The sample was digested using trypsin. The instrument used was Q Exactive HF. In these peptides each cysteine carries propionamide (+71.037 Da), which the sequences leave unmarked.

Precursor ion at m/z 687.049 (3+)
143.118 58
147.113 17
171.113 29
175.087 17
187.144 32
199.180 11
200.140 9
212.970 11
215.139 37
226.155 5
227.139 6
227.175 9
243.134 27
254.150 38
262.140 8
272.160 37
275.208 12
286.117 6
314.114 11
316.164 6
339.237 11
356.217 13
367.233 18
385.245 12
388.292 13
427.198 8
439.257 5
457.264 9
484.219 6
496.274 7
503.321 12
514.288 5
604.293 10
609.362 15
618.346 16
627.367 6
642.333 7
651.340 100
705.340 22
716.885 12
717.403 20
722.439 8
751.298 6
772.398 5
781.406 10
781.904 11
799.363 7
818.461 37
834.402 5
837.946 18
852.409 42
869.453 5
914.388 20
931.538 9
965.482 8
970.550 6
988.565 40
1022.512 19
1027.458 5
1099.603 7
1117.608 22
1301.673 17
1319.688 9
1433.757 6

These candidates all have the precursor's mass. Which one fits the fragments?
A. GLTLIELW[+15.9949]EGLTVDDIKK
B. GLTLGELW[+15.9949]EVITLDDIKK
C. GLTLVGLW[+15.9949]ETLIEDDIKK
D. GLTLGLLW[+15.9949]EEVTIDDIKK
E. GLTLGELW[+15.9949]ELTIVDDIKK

Candidate A. Ion matches (b and y): 18 for A, 9 for B, 9 for C, 10 for D and 11 for E.

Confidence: 0.90
Assigned peaks: 651.340: y11-18^2, 143.118: a2, 988.565: y9, 254.150: b3-18, 272.160: b3, 818.461: y7, 215.139: internal LT, 187.144: internal LT-28, 171.113: b2, 243.134: internal IE, 1117.608: y10, 717.403: y6, 367.233: b4-18, 837.946: y14^2, 147.113: y1, 1301.673: y11-18, 618.346: y5, 609.362: b6-18, 356.217: internal LIE, 388.292: y3, 503.321: y4, 385.245: b4, 275.208: y2, 716.885: y12^2, 781.904: y13^2 13C, 199.180: internal LI-28, 781.406: y13^2, 931.538: y8, 227.175: internal LI, 1319.688: y11, 457.264: y8-18^2, 722.439: b7-18, 1099.603: y10-18, 627.367: b6, 316.164: internal LW[+15.9949], 970.550: y9-18, 772.398: y13-18^2